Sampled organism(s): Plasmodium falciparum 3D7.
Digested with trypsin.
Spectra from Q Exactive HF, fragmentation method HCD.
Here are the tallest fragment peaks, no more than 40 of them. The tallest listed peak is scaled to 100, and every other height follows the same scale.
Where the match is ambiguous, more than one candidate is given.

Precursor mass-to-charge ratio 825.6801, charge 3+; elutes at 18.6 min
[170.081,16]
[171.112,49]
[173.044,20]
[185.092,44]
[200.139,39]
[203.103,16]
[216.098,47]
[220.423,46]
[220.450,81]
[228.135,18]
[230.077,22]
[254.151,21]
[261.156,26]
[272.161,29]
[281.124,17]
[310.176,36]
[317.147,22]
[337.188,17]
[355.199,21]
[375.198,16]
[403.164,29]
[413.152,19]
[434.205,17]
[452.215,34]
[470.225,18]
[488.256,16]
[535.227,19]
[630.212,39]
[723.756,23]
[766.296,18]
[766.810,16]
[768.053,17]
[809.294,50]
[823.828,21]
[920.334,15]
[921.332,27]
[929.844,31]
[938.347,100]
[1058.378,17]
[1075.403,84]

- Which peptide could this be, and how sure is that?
  - GLTTNINDDNDNLHEC(cam)NC(cam)NNK	99%

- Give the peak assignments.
  261.156 is y2, 375.198 is y3, 535.227 is y4, 809.294 is y6, 938.347 is y7, 1075.403 is y8, 766.296 is y12^2+, 823.828 is y13^2+, 171.112 is b2, 272.161 is b3, 920.334 is y7-18, 921.332 is y7-17, 1058.378 is y8-17, 929.844 is y15-17^2+, 254.151 is b3-18, 355.199 is b4-18, 470.225 is b5-17, 185.092 is internal TT-18, 200.139 is internal NI-28, 203.103 is internal TT, 216.098 is internal TN, 228.135 is internal NI, 230.077 is internal ND, 317.147 is internal TTN

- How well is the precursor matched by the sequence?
  The theoretical value, m/z 825.6802, yields a relative error of -0.1 ppm.

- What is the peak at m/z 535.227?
  At m/z 535.227: y4, corresponding to the last 4 residues (CNNK), charge 1+.

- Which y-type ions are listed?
  y2, y3, y4, y6, y7, y8, y12 and y13.

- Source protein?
  Golgi protein 2 (PF3D7_1123500, Q8IIC8), residues 612 to 632.